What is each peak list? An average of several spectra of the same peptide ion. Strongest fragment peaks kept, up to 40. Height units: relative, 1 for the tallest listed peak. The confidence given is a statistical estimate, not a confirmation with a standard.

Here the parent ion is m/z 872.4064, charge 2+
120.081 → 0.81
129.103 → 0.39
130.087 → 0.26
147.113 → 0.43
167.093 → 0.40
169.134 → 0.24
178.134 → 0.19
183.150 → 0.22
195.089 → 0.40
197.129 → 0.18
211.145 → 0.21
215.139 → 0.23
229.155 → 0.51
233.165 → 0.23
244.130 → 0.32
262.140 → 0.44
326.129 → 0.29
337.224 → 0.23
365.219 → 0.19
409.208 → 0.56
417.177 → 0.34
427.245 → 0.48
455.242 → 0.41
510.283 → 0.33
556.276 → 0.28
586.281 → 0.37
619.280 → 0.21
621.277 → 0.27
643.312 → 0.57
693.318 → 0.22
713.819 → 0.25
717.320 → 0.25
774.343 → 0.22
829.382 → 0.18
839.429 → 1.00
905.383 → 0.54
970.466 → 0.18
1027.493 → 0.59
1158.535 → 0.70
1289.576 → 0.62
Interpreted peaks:
147.113	y1 +K
262.140	y2 +D
409.208	y3 +F
556.276	y4 +F
643.312	y5 +S
839.429	y7 +PV
970.466	y8 +M
1027.493	y9 +G
1158.535	y10 +M
1289.576	y11 +M
713.819	y12^2+ +H
455.242	b4
586.281	b5 +M
717.320	b6 +M
774.343	b7 +G
905.383	b8 +M
129.103	y1-18
130.087	y1-17
244.130	y2-18
233.165	a2
427.245	a4
167.093	internal GH-28
169.134	internal PV-28
195.089	internal GH
197.129	internal PV
326.129	internal GHM
693.318	internal PVSFFD
120.081	imm. F
ID: LFGHMMGMPVSFFDK
Estimated probability: 99%
Chemical formula: C81H118N18O19S3
Intensity explained: 79%
Bonds covered: 11 of 14
From protein: ATP-dependent lipid A-core flippase (msbA, P60752)
Protein's organism: Escherichia coli
Residues whose order the peaks leave open: L1-G3, P9-V10

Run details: Sample origin: Escherichia coli. Fragmentation technique: HCD.